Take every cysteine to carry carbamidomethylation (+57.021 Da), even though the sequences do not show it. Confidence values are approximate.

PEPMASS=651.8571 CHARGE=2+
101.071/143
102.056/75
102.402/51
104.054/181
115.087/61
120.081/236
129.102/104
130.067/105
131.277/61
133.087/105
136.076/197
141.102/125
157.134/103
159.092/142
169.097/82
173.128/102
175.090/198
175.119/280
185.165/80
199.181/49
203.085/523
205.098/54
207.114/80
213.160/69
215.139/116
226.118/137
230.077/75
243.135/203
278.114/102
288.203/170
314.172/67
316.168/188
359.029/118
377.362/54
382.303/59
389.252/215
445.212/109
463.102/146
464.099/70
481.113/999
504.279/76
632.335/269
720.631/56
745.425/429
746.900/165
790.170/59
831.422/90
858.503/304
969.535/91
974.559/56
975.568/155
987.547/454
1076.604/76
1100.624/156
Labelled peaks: Imm-Q (101.071), Imm-E (102.056), Imm-M (104.054), a2 (175.090), y1 (175.119), b2 (203.085), internal TL (215.139), internal IE (243.135), y2 (288.203), internal AIE (314.172), b3 (316.168), y3 (389.252), b4 (445.212), y4 (504.279), y5 (632.335), y6 (745.425), y7 (858.503), y8-H2O (969.535), y8 (987.547), y9 (1100.624)
Best match: MAIELLQDTLR, 99%
Monoisotopic mass: 1301.7013 Da; Precursor error: -1.3 ppm; Bond coverage: 9 of 10; Observed mass: 1301.700 Da

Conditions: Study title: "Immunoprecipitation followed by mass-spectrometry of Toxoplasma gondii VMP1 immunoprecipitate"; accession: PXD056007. The sample was taken from Toxoplasma gondii RH. Sample conditions: strain: RH TIR1; material: tachyzoites grown in human foreskin fibroblasts; genotype: VMP1 auxin-inducible degron, HA-tagged; treatment: no auxin (IAA); time: 48 h post-infection; extract: anti-HA immunoprecipitate. Proteins were proteolysed with trypsin. Fragmentation by HCD; spectra measured on Q Exactive HF.